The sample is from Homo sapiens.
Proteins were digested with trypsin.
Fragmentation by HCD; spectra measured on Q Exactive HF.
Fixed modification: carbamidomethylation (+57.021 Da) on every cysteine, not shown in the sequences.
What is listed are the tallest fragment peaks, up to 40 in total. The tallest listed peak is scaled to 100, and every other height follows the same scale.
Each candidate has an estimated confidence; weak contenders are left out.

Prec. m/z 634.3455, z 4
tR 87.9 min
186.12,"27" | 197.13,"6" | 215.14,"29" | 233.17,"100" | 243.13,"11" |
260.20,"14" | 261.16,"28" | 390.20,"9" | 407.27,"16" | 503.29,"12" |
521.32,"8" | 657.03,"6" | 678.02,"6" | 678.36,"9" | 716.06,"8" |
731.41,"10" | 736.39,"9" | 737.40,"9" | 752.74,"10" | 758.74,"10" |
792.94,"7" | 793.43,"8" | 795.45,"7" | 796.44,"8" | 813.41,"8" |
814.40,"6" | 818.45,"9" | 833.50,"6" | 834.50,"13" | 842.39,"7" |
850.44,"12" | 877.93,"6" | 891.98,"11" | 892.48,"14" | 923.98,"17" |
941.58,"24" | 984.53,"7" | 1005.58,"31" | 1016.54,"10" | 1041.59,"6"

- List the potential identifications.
  FLEIGKFDLSQNHPLGM[+15.9949]AIFLK (confidence 0.99)

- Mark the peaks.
    233.17 a2
  1005.58 y9
  215.14 int. LE-CO
  261.16 b2
  186.12 int. GK
  941.58 y9-CH4SO
  923.98 y16(2+)
  407.27 y3
  892.48 y16-CH4SO(2+)+i
  260.20 y2
  850.44 y15(2+)
  891.98 y16-CH4SO(2+)
  243.13 int. LE
  758.74 y20(3+)
  1016.54 y18(2+)
  678.36 y18(3+)+i
  736.39 y13(2+)
  390.20 b3
  818.45 b7-NH3
  796.44 y21(3+)
  795.45 y7
  792.94 y14(2+)
  678.02 y18(3+)

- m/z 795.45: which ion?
  That peak, m/z 795.45, is y7: the last 7 residues (GMAIFLK), charge 1+.

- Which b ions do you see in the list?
  b2 and b3.

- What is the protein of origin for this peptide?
  Fatty acid synthase (FASN, P49327), residues 1766 to 1787.

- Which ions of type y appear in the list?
  y2, y3, y7, y9, y13, y14, y15, y16, y18, y20 and y21.